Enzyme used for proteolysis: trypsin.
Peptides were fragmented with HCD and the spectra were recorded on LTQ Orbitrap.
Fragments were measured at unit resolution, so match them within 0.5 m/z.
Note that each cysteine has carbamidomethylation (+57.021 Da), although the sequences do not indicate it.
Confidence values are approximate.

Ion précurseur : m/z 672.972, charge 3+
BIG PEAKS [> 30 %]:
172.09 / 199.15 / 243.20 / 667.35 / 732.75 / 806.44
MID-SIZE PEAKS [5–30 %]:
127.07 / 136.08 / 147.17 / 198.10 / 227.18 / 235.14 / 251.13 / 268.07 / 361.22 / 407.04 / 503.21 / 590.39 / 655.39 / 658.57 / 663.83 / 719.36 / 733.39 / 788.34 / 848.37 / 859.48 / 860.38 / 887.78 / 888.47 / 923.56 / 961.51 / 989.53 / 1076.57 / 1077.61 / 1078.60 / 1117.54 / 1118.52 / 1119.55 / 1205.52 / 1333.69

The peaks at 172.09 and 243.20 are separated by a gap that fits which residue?
The spacing comes out at 71.11. That corresponds to alanine (A), residue mass 71.04.

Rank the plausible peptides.
GNAYFMQEDLEESAERK (prob. 99%)

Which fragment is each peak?
136.08 imm. Y | 147.17 y1 | 172.09 b2 | 243.20 b3 | 503.21 y4 | 590.39 y5 | 658.57 y11-H2O^2 | 719.36 y6 | 732.75 y12^2 | 806.44 y13^2 | 848.37 y7 | 887.78 y14^2 | 923.56 y15^2 | 961.51 y8 | 1076.57 y9 | 1077.61 y9 13C | 1205.52 y10 | 1333.69 y11

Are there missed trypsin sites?
The missed-cleavage count is 1, with no cut after R16.

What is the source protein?
Sodium/potassium-transporting ATPase subunit beta (atp1b4, E7F9R1), residues 193 to 209.